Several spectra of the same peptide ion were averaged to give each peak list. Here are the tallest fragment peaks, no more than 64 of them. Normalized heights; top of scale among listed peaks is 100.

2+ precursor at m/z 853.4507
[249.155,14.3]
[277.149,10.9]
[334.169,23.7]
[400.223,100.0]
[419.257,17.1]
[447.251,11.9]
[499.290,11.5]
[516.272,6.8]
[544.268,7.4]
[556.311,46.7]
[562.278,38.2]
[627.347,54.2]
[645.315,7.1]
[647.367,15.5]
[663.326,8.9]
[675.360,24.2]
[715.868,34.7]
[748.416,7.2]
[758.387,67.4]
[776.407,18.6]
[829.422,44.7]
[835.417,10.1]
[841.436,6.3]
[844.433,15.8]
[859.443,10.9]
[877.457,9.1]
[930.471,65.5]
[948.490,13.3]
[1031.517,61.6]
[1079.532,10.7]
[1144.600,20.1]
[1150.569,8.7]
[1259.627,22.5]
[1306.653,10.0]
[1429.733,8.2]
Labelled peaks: y4 = 400.223; y5 = 499.290; y6 = 556.311; y7 = 627.347; y8 = 758.387; y9 = 829.422; y10 = 930.471; y11 = 1031.517; y12 = 1144.600; y13 = 1259.627; y15 = 1429.733; b2 = 277.149; b3 = 334.169; b4 = 447.251; b5 = 562.278; b6 = 675.360; b7 = 776.407; b8 = 877.457; b9 = 948.490; b10 = 1079.532; b11 = 1150.569; b13 = 1306.653; b5-H2O = 544.268; b8-H2O = 859.443; a2 = 249.155; a4 = 419.257; a6 = 647.367; a7 = 748.416; precursor-H2O^2 = 844.433
Candidate: YLGLDLTTAMAGVPAGR [high, 99%]
Mods: none; Elemental formula: C75H124N20O23S; Monoisotopic mass: 1704.8869 Da; Intensity explained: 91%; Bonds covered: 12 of 16; Order not shown by the fragments: Y1-L2, P14-R17

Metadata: Material from Zea mays was analysed. Tandem mass spectra were obtained by CID.